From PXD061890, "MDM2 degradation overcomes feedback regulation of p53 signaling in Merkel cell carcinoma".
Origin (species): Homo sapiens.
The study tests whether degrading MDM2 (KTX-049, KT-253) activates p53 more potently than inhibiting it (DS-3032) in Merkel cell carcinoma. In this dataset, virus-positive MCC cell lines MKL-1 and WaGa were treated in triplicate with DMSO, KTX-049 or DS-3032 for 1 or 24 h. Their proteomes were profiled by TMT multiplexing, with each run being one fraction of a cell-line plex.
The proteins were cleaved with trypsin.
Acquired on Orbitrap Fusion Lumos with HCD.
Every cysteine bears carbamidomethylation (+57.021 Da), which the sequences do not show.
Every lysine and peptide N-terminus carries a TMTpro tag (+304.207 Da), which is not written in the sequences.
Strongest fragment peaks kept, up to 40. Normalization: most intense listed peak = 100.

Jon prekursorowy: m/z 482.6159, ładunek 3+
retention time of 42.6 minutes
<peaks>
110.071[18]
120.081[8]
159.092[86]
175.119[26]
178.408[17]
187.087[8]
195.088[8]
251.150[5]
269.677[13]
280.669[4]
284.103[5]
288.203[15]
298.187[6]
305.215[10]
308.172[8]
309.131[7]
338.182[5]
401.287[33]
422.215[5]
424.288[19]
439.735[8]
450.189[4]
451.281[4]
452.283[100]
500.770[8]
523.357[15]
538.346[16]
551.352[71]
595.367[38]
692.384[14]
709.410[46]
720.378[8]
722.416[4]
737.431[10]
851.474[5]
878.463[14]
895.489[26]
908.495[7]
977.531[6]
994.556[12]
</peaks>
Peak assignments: 175.119 -> y1; 288.203 -> y2; 401.287 -> y3; 538.346 -> y4; 269.677 -> y4 2+; 595.367 -> y5; 298.187 -> y5 2+; 709.410 -> y6; 895.489 -> y7; 994.556 -> y8; 452.283 -> b1; 551.352 -> b2; 737.431 -> b3; 851.474 -> b4; 908.495 -> b5; 692.384 -> y6-NH3; 878.463 -> y7-NH3; 439.735 -> y7-NH3 2+; 977.531 -> y8-NH3; 424.288 -> a1; 523.357 -> a2; 195.088 -> internal GH; 251.150 -> internal HL; 308.172 -> internal GHL; 309.131 -> internal NGH; 422.215 -> internal NGHL; 110.071 -> Imm-H; 120.081 -> Imm-F; 159.092 -> Imm-W; 305.215 -> whole tag
ID: FVWNGHLLR
ID confidence: 0.99
Molecular formula: C63[13C]7H105N17[15N]2O14
Calculated mass: 1444.8264 Da
Mass error: -0.4 ppm
Matched intensity: 91%
Bonds covered: 8 of 8
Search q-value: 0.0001
Protein match: Phosphatidylinositol-3-phosphatase SAC1 (SACM1L, Q9NTJ5)
Location: 166-174
Species: Homo sapiens
Measured neutral mass: 1444.826 Da
Order not shown by the fragments: none